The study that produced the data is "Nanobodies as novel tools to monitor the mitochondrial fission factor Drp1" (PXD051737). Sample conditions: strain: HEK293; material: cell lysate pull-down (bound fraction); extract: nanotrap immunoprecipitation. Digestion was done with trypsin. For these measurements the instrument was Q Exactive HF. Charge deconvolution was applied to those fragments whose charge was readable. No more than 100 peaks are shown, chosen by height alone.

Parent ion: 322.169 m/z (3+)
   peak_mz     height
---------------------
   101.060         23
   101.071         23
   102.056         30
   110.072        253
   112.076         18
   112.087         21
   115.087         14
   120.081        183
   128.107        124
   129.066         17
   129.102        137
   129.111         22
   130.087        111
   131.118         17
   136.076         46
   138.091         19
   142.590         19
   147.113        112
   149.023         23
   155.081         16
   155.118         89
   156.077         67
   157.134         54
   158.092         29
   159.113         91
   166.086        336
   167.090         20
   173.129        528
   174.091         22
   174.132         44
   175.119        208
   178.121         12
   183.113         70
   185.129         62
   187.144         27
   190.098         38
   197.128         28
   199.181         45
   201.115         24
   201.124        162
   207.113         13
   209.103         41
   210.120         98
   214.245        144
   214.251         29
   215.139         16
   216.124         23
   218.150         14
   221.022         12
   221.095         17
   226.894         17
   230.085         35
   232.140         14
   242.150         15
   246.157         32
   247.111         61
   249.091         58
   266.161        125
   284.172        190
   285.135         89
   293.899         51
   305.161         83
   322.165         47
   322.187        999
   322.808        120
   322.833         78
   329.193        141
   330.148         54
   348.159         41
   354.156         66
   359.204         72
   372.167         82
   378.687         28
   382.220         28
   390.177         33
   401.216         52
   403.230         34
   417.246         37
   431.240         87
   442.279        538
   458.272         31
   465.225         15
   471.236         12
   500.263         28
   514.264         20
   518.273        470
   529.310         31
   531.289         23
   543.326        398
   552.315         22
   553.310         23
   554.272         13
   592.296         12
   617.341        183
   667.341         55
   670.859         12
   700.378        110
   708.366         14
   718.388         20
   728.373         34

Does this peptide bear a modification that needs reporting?
Yes, the peptide is modified: oxidation on M2.

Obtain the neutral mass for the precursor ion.
It comes to 963.485 Da, via (m/z − 1.00728) × 3.

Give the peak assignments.
y1 (147.113), y2 (284.172), y2++ (142.590), y3 (431.240), y3++ (216.124), y4 (518.273), y5 (617.341), y6 (718.388), b2 (247.111), b3 (348.159), y1-H2O (129.102), y1-NH3 (130.087), y2-H2O (266.161), y4-H2O (500.263), y6-H2O (700.378), b2-CH4SO (183.113), b3-H2O (330.148), int SFH-H2O (354.156), int SFH (372.167), int VSFH (471.236), imm(H) (110.072), imm(F) (120.081)

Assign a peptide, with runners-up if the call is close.
* VM[Oxidation]TVSFHK	99%

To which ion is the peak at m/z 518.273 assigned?
Peak at m/z 518.273, assigned y4: the last 4 residues (SFHK), charge 1+.

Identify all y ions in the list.
y1, y2, y3, y4, y5 and y6.

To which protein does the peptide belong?
Histone deacetylase 1 (HDAC1, Q13547), residues 193 to 200 (shared; other genes: 2).

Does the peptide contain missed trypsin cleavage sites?
The peptide contains none.